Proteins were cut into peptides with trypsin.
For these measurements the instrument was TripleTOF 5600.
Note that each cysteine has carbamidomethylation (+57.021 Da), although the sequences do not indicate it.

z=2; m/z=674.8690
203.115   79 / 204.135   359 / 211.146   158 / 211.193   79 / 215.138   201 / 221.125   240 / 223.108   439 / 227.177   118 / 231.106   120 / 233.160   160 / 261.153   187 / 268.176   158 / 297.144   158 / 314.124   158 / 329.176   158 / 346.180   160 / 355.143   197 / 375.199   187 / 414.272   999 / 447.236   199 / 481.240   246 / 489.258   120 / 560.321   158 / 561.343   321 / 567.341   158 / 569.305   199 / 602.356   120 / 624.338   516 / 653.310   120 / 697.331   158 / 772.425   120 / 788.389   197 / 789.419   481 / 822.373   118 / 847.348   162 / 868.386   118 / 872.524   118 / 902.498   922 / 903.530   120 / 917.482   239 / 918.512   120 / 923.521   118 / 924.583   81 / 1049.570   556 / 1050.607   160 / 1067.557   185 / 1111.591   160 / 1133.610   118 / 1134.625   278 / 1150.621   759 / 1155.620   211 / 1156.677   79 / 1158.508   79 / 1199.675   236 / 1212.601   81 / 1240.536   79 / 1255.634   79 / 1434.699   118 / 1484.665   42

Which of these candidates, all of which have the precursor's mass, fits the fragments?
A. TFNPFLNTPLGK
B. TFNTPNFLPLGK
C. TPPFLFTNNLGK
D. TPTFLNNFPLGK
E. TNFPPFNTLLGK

Option D, TPTFLNNFPLGK. For the b and y ions, the match counts are 3 for A, 4 for B, 3 for C, 9 for D and 2 for E.

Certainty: 0.99
Peak labels: 414.272 = y4; 902.498 = y8; 1150.621 = y10; 1049.570 = y9; 624.338 = y11(2+); 789.419 = y7; 204.135 = y2; 561.343 = y5; 788.389 = b7; 375.199 = int(FLN); 1133.610 = y10-NH3